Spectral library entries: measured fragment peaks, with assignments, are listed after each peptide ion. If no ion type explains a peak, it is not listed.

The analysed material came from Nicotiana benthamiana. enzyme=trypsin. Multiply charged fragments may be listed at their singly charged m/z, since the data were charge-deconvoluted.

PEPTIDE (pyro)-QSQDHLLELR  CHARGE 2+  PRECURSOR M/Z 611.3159
101.071 3 = Q immonium;
110.071 8 = H immonium;
175.119 10 = y1;
288.203 17 = y2;
309.119 2 = b3-H2O;
417.245 7 = y3;
448.252 2 = y7++;
530.329 15 = y4;
551.220 8 = a5;
579.214 12 = b5;
643.413 15 = y5;
692.298 7 = b6;
780.472 14 = y6;
805.382 6 = b7;
895.499 4 = y7;
934.424 8 = b8;
1221.620 100 = precursor
Certainty: confident, 99%

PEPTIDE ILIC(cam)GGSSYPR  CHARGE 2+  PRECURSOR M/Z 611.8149
136.076 4 = Y immonium;
175.119 7 = y1;
199.180 39 = a2;
227.175 42 = b2;
246.127 3 = IC(cam)-CO internal;
255.143 5 = y2-NH3;
272.172 4 = y2;
274.122 6 = IC(cam) internal;
340.260 3 = b3;
609.297 4 = y5;
666.320 8 = y6;
723.342 48 = y7;
865.358 3 = y8-H2O;
883.372 100 = y8;
996.456 61 = y9;
1109.542 8 = y10
Certainty: confident, 99%

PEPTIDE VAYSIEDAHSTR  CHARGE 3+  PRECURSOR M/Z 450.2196
102.055 26 = E immonium;
110.071 27 = H immonium;
136.076 100 = Y immonium;
143.118 59 = a2;
171.113 49 = b2;
175.119 54 = y1;
571.296 21 = y5;
686.329 53 = y6;
815.363 84 = y7;
928.451 25 = y8;
1015.481 80 = y9;
1178.543 23 = y10
Certainty: confident, 99%